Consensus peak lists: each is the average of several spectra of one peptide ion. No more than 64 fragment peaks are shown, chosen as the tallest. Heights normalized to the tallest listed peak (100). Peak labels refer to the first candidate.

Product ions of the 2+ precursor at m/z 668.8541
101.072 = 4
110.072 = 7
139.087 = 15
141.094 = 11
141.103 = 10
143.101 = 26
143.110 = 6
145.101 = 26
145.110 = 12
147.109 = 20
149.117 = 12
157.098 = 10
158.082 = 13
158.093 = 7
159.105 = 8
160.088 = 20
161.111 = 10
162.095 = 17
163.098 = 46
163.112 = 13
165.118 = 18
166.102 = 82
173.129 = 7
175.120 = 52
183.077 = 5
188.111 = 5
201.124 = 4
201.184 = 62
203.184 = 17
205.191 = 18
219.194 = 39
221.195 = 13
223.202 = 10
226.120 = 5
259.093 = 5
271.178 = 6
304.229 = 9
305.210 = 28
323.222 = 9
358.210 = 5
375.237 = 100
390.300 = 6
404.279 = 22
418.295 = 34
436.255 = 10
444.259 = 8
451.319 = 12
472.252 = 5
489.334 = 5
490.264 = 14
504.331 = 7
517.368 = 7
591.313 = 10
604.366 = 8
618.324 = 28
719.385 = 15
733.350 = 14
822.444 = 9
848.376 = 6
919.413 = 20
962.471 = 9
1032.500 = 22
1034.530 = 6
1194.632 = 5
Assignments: 375.24 = y3 | 175.12 = y1 | 418.30 = b1 | 305.21 = whole tag | 618.32 = y5 | 919.41 = y8 | 719.39 = b4 | 733.35 = y6 | 490.26 = y4 | 962.47 = b6 | 604.37 = b3 | 158.09 = y1-NH3 | 271.18 = y2-NH3 | 390.30 = a1 | 848.38 = y7 | 489.33 = b2 | 472.25 = y4-H2O | 358.21 = y3-NH3 | 101.07 = imm. Q
Proposed peptide: [iTRAQ8plex]-IADDQN[Deamidated]SLR (99%)
Molecular formula: C48[13C]7H93N16[15N]O21
Bonds covered: 7 of 8
From protein: Catalase HPII (katE, P21179)
Species: Escherichia coli
Residues whose order the peaks leave open: S7-L8

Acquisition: This one is from Escherichia coli. Which fragmentation method? HCD.